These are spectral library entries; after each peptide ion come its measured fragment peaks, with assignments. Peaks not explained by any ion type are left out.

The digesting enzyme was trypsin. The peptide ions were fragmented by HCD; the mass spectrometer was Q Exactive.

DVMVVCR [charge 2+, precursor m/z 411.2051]
72.081: 24 "V immonium", 88.040: 4 "a1", 104.053: 29 "M immonium", 112.087: 2 "R-NH3 immonium", 158.092: 3 "y1-NH3",
175.119: 12 "y1", 187.108: 100 "a2", 203.085: 2 "internal VC", 203.121: 16 "internal VM-CO", 215.103: 21 "b2",
231.116: 8 "internal VM", 261.102: 5 "y2-NH3", 278.129: 3 "y2", 346.143: 2 "b3", 360.170: 3 "y3-NH3",
377.197: 17 "y3", 476.265: 14 "y4", 607.306: 11 "y5"
Posterior probability: 0.98

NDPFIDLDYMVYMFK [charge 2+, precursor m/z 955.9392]
136.076: 100 "Y immonium", 147.113: 61 "y1", 202.082: 30 "a2", 230.077: 51 "b2", 294.181: 78 "y2",
310.103: 47 "b3-NH3", 327.130: 75 "b3", 344.146: 21 "internal DLD", 358.212: 23 "internal PFI", 360.155: 21 "internal DPF",
394.180: 27 "internal YMV", 410.139: 18 "internal DYM", 425.223: 33 "y3", 457.171: 20 "b4-NH3", 473.240: 49 "internal DPFI",
474.200: 21 "b4", 507.209: 15 "internal DLDY", 588.287: 50 "y4", 687.354: 17 "y5", 701.349: 15 "internal PFIDLD"
Posterior probability: 0.99

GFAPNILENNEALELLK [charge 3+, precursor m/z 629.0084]
130.086: 19 "y1-NH3", 147.113: 34 "y1", 157.134: 11 "internal AL-CO", 177.102: 100 "a2", 184.108: 9 "internal PN-CO",
185.129: 16 "internal AL", 199.181: 10 "internal IL-CO", 205.097: 66 "b2", 212.103: 68 "internal PN", 215.139: 15 "internal LE-CO",
227.175: 8 "internal IL", 243.134: 23 "internal LE", 260.197: 24 "y2", 276.134: 11 "b3", 283.141: 9 "internal APN",
314.171: 11 "internal EAL", 325.187: 37 "internal PNI", 356.219: 11 "internal ILE", 373.281: 16 "y3", 502.323: 17 "y4",
615.408: 17 "y5", 686.446: 17 "y6"
Posterior probability: 0.99